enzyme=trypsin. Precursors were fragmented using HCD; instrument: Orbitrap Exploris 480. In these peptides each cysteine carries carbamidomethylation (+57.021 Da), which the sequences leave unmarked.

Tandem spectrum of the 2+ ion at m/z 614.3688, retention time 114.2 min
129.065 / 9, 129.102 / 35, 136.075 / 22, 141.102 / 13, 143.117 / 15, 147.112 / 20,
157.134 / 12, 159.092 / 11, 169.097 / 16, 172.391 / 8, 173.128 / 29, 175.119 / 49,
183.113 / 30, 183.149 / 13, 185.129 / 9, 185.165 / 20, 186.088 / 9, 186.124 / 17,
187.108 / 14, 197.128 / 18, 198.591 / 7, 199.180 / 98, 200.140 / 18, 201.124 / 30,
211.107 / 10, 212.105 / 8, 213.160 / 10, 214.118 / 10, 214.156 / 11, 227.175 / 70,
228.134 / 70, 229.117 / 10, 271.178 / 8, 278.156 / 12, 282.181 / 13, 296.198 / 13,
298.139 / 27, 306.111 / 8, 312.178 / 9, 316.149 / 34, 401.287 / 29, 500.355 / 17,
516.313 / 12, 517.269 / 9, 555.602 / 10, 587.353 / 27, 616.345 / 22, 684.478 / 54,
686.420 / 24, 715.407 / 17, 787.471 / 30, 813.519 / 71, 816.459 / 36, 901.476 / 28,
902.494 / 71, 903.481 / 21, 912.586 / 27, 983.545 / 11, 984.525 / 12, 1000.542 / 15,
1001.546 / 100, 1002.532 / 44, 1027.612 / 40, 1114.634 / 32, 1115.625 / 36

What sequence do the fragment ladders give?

Neutral mass 1226.723 Da (precursor m/z 614.3688, 2+).

Here is the y series, read from the C-terminus and starting from water plus a proton (19.018):
y1 175.119: +156.101 = R
y3 401.287: +226.168 = possibly L/I + L/I
y4 500.355: +99.068 = V
y6 684.478: +184.123 = possibly A + L/I
y7 813.519: +129.041 = E
y8 912.586: +99.067 = V
y9 1027.612: +115.026 = D
Step from the last y ion to MH+: 200.12 = possibly L/I + S, or T + V

b ions: N-terminus first, starting mass one proton (1.007):
b2 201.124: +200.117 = possibly L/I + S, or T + V
b3 316.149: +115.025 = D

What the steps support is <gap 200.117>DVE<gap 184.123>V<gap 226.168>R; they leave the rest open.

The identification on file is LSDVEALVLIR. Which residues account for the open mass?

- LS: calculated 200.116, observed 200.117
- AL: calculated 184.121, observed 184.123
- LI: calculated 226.168, observed 226.168
Its calculated mass is 1226.723 Da, and the precursor gives 1226.723.

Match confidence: almost certain, 99%
Ion assignments: 813.519 is y7, 684.478 is y6, 175.119 is y1, 1027.612 is y9, 316.149 is b3, 201.124 is b2, 183.113 is b2-18, 173.128 is a2, 401.287 is y3, 912.586 is y8, 298.139 is b3-18, 500.355 is y4, 271.178 is y2-17
Likely also present: LNVNTVADLLR (2+), giving 228.134 is b2, 516.313 is y4, 587.353 is y5, 686.420 is y6, 787.471 is y7